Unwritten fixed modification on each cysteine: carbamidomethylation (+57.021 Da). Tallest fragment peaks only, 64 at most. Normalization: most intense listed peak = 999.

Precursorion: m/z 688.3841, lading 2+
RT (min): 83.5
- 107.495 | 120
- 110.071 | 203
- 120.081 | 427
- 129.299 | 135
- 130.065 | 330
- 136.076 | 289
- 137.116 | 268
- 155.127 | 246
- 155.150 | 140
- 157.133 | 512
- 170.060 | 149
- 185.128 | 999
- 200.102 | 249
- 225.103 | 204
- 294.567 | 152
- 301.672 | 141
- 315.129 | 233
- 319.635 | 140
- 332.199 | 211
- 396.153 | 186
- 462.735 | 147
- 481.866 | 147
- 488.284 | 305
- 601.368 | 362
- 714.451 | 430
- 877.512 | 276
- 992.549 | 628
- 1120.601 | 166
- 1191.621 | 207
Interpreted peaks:
332.20,y2+
488.28,y4+
601.37,y5+
714.45,y6+
877.51,y7+
992.55,y8+
1120.60,y9+
185.13,b2+
1191.62,b11+
157.13,a2+
200.10,internal AQ
315.13,internal AQD
120.08,imm(F)
136.08,imm(Y)
Peptide: IAAQDYIIGVFR(+10.01)
ID confidence: confident
Alternative assignments: none
Modifications: a heavy SILAC label on R12
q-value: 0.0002
Neutral mass: 1374.754 Da

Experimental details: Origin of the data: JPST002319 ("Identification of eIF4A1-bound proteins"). The sample under study is from Homo sapiens. Conditions of this sample: strain: HEK293; material: cells; extract: streptavidin pulldown; silac mix: light naive cells vs heavy SBP-tagged eIF4A1-expressing cells. The enzyme used for digestion was trypsin. The instrument in this experiment was Q Exactive.